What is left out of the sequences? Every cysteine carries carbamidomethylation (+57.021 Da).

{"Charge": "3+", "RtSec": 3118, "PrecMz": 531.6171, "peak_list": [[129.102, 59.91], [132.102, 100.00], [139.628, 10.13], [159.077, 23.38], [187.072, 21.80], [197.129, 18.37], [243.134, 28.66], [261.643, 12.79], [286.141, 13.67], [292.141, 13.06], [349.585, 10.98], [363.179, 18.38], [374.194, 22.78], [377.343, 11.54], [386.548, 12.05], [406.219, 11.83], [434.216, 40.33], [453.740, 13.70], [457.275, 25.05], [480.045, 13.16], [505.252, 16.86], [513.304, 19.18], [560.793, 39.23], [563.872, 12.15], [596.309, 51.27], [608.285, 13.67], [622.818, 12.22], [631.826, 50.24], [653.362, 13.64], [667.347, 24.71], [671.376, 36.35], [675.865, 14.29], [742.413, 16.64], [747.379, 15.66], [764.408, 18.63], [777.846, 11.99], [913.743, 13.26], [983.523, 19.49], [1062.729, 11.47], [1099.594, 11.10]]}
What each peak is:
y1+ 132.10
y7+ 667.35
y8+ 764.41
b2+ 187.07
b3+ 286.14
b5+ 513.30
b7+ 671.38
b8+ 742.41
b11+ 983.52
b12++ 560.79
b13++ 596.31
b14++ 631.83
y2-NH3+ 243.13
y8-NH3+ 747.38
y8-NH3++ 374.19
b7-H2O+ 653.36
b9-H2O++ 406.22
b14-H2O++ 622.82
a2+ 159.08
int(PGH) 292.14
int(PGHA) 363.18
int(PGHAA) 434.22
int(PGHAAA) 505.25
Call: DAVKVSAASPGHAAAQL [99%]
PTMs: none
Calculated monoisotopic mass: 1591.8318 Da
Mass error: -1.5 ppm
Intensity explained: 69%
Protein: Talin-1 isoform X1 (LOC113499982, A0A7E5W6Y1)
Organism: Trichoplusia ni
Residues whose order the peaks leave open: D1-A2, K4-V5, S6-A7, A15-Q16

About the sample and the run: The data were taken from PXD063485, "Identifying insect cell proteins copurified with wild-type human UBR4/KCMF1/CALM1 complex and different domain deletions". Species sampled: Trichoplusia ni. The sample: strain: High Five cells; material: purified recombinant human UBR4/KCMF1/CALM1 complex with copurified insect proteins; extract: HisTrap affinity and size-exclusion purification. Peptides were generated by digestion with Asp-N. Data were collected with HCD fragmentation on Orbitrap Exploris 480.